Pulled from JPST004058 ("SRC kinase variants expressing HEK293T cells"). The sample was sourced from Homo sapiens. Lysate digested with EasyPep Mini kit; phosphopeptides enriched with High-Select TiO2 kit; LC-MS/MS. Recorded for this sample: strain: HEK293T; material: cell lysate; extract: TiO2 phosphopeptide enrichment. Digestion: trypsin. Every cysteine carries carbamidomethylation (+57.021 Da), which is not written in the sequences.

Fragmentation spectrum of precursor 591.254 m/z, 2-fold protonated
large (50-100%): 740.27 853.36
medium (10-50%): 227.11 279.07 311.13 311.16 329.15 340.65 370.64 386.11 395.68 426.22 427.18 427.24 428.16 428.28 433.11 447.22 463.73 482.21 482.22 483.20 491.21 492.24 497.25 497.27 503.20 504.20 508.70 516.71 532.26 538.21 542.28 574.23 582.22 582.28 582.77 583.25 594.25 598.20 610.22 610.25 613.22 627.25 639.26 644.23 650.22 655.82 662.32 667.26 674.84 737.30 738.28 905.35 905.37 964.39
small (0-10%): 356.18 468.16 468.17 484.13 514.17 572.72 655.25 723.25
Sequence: EAQLY[Phospho]AAQAH (confident, 99%)
Modified residues: phosphorylation on Y5
Chemical formula: C48H73N14O19P
Monoisotopic mass: 1180.4914 Da
Explained intensity: 38%
Bond coverage: 5 of 9
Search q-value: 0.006
Neutral mass: 1180.493 Da
Order not shown by the fragments: E1-A2, A6-Q8, A9-H10
Fragment annotation:
* 227.11 = y2
* 311.13 = b3-H2O
* 329.15 = b3
* 370.64 = y6++
* 386.11 = int Y[Phospho]AA
* 427.18 = y7++
* 428.16 = int LY[Phospho]A
* 491.21 = y8++
* 497.25 = y5
* 723.25 = y6-NH3
* 738.28 = b6-H2O
* 740.27 = y6
* 853.36 = y7
* 964.39 = y8-NH3